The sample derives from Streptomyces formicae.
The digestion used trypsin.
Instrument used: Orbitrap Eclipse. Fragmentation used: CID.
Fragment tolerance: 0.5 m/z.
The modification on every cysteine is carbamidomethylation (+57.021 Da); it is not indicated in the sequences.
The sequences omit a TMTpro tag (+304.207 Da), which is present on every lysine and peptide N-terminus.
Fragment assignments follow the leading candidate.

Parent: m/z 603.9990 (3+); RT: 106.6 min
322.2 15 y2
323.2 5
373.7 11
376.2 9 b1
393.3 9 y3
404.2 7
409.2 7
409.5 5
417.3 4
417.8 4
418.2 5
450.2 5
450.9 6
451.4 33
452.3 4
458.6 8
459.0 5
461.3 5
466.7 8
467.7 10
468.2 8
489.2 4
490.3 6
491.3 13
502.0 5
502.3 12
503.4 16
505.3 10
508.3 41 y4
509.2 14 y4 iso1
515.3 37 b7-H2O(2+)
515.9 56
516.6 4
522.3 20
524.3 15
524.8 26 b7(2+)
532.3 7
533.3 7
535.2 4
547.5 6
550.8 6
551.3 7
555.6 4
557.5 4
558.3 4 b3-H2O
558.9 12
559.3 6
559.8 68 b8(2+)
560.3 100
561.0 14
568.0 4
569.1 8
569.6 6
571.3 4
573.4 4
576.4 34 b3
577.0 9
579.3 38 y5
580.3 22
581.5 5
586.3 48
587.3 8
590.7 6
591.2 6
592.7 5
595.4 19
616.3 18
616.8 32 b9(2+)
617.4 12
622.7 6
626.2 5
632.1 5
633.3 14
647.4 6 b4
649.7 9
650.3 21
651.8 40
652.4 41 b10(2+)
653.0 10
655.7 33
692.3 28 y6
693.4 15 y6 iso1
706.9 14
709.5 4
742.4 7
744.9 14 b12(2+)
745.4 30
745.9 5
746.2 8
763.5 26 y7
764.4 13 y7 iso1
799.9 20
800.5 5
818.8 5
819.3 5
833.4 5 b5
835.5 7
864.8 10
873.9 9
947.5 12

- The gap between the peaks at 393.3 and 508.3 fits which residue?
  Peak-to-peak difference 115.0; matches aspartate (D), residue mass 115.0.

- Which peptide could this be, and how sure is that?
  - AAEAWTLALADAFR (near certain, 99%)

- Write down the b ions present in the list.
  b1, b3, b4, b5, b7, b8, b9, b10 and b12.

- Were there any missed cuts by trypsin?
  Zero.

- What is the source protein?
  L-fuco-beta-pyranose dehydrogenase (KY5_0904c, A0A291Q2T6), residues 164 to 177.